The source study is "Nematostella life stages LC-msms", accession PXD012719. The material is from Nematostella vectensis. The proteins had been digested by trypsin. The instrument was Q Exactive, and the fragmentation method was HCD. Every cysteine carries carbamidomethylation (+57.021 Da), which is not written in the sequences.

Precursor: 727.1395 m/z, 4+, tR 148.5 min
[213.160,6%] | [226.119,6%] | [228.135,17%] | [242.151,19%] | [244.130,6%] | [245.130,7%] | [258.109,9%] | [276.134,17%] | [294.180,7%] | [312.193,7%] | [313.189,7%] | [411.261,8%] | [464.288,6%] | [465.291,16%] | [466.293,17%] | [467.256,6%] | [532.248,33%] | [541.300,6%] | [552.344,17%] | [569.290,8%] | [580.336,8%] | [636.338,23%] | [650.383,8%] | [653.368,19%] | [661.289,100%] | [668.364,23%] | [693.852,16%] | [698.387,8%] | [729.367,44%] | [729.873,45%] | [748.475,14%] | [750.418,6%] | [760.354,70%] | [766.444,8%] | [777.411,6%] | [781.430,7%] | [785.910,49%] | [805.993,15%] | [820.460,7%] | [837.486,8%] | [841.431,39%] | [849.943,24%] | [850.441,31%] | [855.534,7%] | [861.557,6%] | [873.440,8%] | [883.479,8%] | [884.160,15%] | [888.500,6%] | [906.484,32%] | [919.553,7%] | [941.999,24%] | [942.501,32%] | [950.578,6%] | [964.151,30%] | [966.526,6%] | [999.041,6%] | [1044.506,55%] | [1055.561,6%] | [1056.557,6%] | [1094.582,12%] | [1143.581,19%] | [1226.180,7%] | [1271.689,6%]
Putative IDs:
#1 GAEPTLVQNLALQLADKVGNLVENNER - 0.99
Explained intensity: 73%
Backbone bonds with an ion: 17 of 26
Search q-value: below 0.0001
From protein: PCI domain-containing protein (NEMVEDRAFT_v1g20376, A7S347)
Protein positions: 790-816
Species: Nematostella vectensis
Fragment ions: 213.160 is int(LV), 228.135 is int(VQ), 242.151 is int(LQ), 244.130 is int(DK), 258.109 is b3, 294.180 is int(PTL-H2O), 312.193 is int(PTL), 313.189 is int(ALQ), 411.261 is int(PTLV), 532.248 is y4, 541.300 is a6, 569.290 is b6, 636.338 is y11(2+), 661.289 is y5, 668.364 is b7, 693.852 is y12(2+), 729.367 is y13(2+), 729.873 is y13(2+) 13C, 760.354 is y6, 777.411 is y14-NH3(2+), 785.910 is y14(2+), 841.431 is y15-NH3(2+), 849.943 is y15(2+), 850.441 is y15(2+) 13C, 873.440 is y7, 883.479 is y24(3+), 906.484 is y16(2+), 941.999 is y17(2+), 942.501 is y17(2+) 13C, 1044.506 is y9, 1055.561 is y19(2+), 1094.582 is b11, 1143.581 is y10, 1271.689 is y11